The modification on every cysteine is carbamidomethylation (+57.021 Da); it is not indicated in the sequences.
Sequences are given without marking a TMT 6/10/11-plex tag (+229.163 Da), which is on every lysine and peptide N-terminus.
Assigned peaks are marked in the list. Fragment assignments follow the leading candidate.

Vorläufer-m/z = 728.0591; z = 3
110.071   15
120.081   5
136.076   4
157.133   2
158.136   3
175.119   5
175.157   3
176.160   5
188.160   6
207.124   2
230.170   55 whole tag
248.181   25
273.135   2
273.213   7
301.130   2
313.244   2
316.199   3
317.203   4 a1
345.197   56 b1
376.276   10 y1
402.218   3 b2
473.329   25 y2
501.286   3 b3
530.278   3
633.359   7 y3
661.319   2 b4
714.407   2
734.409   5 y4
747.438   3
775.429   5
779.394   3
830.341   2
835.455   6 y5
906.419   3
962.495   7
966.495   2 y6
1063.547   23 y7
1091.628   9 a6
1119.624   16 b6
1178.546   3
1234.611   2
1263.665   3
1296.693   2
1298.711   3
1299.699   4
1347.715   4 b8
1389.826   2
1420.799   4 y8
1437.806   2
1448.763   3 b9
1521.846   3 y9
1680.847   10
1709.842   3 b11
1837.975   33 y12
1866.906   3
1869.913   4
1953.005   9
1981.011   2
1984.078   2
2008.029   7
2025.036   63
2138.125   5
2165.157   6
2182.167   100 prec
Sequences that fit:
#1 DGVCTKPMTTCPK	secure
Modified residues: only the fixed ones; Formula: C84[13C]12H163N20[15N]3O27S3; Theoretical neutral mass: 2181.1565 Da; Mass error: -0.4 ppm; Explained intensity: 60%; Backbone bonds with an ion: 12 of 12; Protein: Mucin-5AC (MUC5AC, P98088); Organism: Homo sapiens; Measured neutral mass: 2181.155 Da

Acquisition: Organism: Homo sapiens. Proteins were cut into peptides with trypsin. MS instrument: Q Exactive HF-X. Fragment m/z values are singly charged equivalents where a charge could be assigned, and as recorded otherwise.